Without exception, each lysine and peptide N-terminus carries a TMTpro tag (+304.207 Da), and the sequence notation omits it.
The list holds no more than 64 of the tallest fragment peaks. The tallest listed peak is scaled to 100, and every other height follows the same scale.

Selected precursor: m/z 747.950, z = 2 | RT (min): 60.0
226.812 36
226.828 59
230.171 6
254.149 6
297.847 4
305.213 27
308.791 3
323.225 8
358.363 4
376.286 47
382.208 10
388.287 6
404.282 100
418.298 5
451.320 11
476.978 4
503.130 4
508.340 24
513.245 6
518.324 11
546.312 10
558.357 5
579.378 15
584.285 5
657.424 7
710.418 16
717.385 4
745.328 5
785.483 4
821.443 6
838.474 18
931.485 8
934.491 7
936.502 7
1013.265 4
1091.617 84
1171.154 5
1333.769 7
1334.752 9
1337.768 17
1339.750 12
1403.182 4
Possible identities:
1) VPGVQMAGK, probability 99%
Modified residues: only the fixed ones
Calculated monoisotopic mass: 1493.8885 Da
Explained intensity: 63%
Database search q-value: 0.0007
Protein: Penicillin-binding protein (Bd2460, Q6MKD9)
Location: 551-559
Taxon: Bdellovibrio bacteriovorus
Neutral mass: 1493.885 Da
Peak identities:
m/z 404.282: b1
m/z 1091.617: y8
m/z 376.286: a1
m/z 305.213: intact tag
m/z 508.340: y2
m/z 838.474: y5
m/z 710.418: y4
m/z 579.378: y3
m/z 451.320: y1
m/z 546.312: y8^2
m/z 382.208: internal PGVQ
m/z 657.424: b4
m/z 821.443: y5-17
m/z 254.149: internal PGV
m/z 513.245: internal PGVQM
m/z 584.285: internal PGVQMA
m/z 558.357: b3
m/z 785.483: b5

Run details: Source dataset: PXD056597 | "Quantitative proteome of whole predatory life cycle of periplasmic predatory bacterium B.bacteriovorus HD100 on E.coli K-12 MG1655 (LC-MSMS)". The material is from Bdellovibrio bacteriovorus HD100. Protein cleavage by trypsin. Measurements were performed with Orbitrap Fusion Lumos as the instrument.